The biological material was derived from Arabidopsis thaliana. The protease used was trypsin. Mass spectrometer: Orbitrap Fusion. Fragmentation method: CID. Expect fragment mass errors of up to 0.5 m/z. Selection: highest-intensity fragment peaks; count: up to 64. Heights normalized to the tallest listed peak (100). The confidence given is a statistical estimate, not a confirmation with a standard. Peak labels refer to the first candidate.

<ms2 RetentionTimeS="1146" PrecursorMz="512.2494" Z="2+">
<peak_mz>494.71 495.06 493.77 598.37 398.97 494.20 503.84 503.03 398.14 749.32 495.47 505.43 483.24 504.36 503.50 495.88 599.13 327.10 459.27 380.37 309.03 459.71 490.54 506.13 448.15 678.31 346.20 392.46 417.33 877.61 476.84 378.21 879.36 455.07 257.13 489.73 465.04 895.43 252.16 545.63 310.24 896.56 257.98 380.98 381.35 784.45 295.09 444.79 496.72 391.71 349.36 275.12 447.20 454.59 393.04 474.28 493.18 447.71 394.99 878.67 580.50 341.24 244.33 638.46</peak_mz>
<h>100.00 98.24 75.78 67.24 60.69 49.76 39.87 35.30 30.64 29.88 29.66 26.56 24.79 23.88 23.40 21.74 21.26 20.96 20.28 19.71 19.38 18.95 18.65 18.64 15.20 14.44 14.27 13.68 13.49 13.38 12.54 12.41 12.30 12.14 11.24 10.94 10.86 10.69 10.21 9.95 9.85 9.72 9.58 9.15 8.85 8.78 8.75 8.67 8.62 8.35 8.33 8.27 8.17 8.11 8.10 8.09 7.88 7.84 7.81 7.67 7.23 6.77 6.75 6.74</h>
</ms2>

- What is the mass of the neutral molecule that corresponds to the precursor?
  1022.484 Da = 2 × (m/z − 1.00728).

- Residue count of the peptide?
  It has 9 residues.

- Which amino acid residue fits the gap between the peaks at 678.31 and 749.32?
  Subtraction gives 71.01, which matches the residue mass of alanine (A) (71.04).

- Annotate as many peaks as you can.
  275.12 -> y2 | 346.20 -> y3 | 483.24 -> y4 | 598.37 -> y5 | 349.36 -> y6^2+ | 784.45 -> y7 | 327.10 -> b3 | 678.31 -> b6 | 749.32 -> b7 | 257.13 -> y2-18 | 580.50 -> y5-18 | 895.43 -> y8-17 | 447.71 -> y8-18^2+ | 309.03 -> b3-18 | 503.03 -> precursor-18^2+

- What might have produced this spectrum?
  1) [-17.0265]-QQSVDHAQK 99%

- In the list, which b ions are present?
  b3, b6 and b7.

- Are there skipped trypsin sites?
  Zero.